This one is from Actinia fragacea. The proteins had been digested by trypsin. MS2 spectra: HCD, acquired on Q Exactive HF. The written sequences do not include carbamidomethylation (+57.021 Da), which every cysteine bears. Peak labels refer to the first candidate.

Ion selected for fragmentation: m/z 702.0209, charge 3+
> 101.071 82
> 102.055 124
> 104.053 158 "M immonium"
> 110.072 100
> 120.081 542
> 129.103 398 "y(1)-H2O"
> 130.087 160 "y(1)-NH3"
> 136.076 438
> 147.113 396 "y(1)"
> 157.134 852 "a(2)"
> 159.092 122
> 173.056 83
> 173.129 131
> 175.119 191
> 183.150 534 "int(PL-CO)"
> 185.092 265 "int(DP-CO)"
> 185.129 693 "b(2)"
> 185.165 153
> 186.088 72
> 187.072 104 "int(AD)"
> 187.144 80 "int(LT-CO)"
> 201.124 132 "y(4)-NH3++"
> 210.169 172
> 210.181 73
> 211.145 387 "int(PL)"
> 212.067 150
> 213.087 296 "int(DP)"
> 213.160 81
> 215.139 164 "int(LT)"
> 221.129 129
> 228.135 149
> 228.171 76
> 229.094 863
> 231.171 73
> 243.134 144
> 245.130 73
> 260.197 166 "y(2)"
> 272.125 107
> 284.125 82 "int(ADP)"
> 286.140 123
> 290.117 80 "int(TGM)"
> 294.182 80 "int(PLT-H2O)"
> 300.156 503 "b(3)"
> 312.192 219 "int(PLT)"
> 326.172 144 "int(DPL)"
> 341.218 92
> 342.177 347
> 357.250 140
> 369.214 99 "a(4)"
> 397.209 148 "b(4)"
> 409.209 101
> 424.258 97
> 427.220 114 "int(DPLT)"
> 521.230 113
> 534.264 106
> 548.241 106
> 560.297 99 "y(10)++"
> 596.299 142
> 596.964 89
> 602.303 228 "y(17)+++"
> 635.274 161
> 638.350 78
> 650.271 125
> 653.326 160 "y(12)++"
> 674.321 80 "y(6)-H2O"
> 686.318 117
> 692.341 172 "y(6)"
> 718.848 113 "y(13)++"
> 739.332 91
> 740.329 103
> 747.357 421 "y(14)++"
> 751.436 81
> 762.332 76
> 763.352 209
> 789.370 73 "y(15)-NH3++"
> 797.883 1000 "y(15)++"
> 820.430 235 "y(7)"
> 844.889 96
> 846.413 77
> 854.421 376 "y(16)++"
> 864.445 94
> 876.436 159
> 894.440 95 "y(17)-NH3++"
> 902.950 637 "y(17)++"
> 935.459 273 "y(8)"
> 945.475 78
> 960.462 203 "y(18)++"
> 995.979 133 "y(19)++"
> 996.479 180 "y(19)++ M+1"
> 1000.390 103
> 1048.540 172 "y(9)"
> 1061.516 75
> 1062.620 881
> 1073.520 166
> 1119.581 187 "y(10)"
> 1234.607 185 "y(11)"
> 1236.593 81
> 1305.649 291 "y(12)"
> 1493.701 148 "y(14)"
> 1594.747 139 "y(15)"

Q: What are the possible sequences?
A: LADPLTGMADALDKNCSALK
P(correct): 0.99